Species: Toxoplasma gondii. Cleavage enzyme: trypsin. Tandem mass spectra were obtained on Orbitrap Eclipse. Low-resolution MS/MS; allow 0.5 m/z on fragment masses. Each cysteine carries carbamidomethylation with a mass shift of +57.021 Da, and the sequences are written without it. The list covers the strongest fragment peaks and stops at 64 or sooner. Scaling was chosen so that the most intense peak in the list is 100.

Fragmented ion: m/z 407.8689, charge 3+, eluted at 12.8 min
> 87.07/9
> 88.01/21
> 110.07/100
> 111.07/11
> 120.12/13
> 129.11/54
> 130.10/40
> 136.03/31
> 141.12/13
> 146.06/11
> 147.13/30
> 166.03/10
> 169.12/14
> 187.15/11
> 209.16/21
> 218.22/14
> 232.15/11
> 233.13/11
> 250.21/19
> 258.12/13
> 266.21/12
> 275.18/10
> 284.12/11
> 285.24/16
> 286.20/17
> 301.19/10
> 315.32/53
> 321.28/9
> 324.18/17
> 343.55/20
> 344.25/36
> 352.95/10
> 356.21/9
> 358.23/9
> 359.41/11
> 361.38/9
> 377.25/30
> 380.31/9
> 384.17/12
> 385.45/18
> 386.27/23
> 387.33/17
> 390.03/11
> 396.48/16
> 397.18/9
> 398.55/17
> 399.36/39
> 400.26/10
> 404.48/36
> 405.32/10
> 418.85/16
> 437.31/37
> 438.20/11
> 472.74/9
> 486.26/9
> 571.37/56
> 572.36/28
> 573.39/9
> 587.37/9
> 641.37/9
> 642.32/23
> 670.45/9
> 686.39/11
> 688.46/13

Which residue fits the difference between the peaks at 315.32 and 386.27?
They sit 70.95 apart, and that matches alanine (A) (residue mass 71.04).

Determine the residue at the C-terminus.
Lysine, symbol K.

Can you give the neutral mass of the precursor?
In daltons, 1220.585, from (m/z − 1.00728) × 3.

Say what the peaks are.
H immonium = 110.07, y1-H2O = 129.11, y3 = 315.32, y7(2+) = 404.48, Y immonium = 136.03, y1 = 147.13, y4 = 386.27, a2 = 250.21, b6(2+) = 418.85, y2 = 218.22, F immonium = 120.12, a1 = 87.07, y8(2+) = 472.74, y6 = 670.45, b3-H2O = 397.18

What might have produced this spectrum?
NYHHFHAPAK (99%)

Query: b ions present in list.
b6.